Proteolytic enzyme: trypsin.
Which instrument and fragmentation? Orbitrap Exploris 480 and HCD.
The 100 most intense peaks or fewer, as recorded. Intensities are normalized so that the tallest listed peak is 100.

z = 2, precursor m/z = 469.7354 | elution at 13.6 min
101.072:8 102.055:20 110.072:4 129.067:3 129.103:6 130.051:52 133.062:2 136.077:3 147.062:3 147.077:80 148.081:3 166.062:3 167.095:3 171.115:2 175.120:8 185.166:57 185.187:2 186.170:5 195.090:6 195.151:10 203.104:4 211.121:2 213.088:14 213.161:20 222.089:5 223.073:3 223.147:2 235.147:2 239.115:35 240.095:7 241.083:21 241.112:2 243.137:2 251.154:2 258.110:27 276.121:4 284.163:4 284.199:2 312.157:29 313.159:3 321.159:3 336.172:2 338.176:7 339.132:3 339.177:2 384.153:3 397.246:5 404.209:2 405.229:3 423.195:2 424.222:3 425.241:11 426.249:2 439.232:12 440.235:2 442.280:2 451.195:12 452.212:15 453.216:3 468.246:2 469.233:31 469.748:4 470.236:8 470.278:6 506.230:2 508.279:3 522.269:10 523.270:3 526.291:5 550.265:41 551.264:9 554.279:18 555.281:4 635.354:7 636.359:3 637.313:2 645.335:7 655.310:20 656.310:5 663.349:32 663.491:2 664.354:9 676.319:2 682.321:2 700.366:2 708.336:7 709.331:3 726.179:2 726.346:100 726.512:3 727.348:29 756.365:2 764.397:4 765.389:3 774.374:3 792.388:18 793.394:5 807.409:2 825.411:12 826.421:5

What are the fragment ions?
* 147.077 = y1
* 276.121 = y2
* 239.115 = b2
* 336.172 = b3
* 451.195 = b4
* 550.265 = b5
* 663.349 = b6
* 792.388 = b7
* 129.067 = y1-H2O
* 130.051 = y1-NH3
* 258.110 = y2-H2O
* 645.335 = b6-H2O
* 211.121 = a2
* 522.269 = a5
* 635.354 = a6
* 764.397 = a7
* 312.157 = internal PDV
* 425.241 = internal PDVL
* 101.072 = Imm-Q
* 102.055 = Imm-E
* 110.072 = Imm-H
* 148.081 = y1 isotope
* 313.159 = internal PDV isotope
* 523.270 = a5 isotope
* 551.264 = b5 isotope
* 636.359 = a6 isotope
* 664.354 = b6 isotope
* 793.394 = b7 isotope

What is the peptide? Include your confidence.
THPDVLEQ - near certain, 98%

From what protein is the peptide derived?
Adenylyl-sulfate reductase subunit alpha (aprA, A0A6N7ITY8, Desulfofundulus thermobenzoicus), residues 281 to 288; number of other genes with the same peptide: 1.

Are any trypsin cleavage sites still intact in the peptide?
Missed sites: 0.